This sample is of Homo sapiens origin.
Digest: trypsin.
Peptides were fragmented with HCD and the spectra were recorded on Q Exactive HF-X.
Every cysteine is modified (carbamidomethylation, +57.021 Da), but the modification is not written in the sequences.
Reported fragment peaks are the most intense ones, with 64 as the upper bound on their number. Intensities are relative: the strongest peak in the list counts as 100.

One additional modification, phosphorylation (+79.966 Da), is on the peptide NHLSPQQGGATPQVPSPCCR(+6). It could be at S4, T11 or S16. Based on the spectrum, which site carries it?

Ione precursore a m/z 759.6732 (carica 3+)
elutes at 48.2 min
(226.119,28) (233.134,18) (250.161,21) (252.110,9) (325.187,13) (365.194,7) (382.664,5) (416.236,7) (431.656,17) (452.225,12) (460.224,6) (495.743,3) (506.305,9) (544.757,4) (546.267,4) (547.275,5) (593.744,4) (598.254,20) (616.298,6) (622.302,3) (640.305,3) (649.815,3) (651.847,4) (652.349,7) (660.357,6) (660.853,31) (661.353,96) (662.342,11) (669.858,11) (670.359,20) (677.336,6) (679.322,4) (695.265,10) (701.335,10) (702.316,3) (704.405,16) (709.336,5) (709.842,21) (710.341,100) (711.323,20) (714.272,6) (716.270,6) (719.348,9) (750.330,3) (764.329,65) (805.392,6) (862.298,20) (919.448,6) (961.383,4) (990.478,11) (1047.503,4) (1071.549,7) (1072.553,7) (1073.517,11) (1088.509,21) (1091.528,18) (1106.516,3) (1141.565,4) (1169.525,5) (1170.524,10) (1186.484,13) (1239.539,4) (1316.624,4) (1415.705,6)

With the modification on S16 there is a fit to y6++ at 431.656, y6 at 862.298 and b11 at 1091.528; with it on T11 there is not. The fragment evidence, y6++ at 431.656, y6 at 862.298 and b11 at 1091.528, agrees with S16 but not with S4. The location is S16: NHLSPQQGGATPQVPS(ph)PCCR(+6).

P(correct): 99%
Ions assigned: 764.329 y6-H3PO4; 1088.509 y9-H3PO4; 598.254 y4; 862.298 y6; 1091.528 b11; 431.656 y6++; 325.187 internal-PQV; 1186.484 y9; 452.225 b4; 990.478 b10; 1073.517 b11-H2O; 252.110 b2; 365.194 b3; 805.392 b7; 460.224 b9++; 1415.705 b14; 919.448 b9; 677.336 b6; 382.664 y6-H3PO4++; 546.267 b11++; 961.383 y7; 1316.624 b13; 593.744 y9++; 544.757 y9-H3PO4++; 495.743 b10++; 649.815 b13-H2O++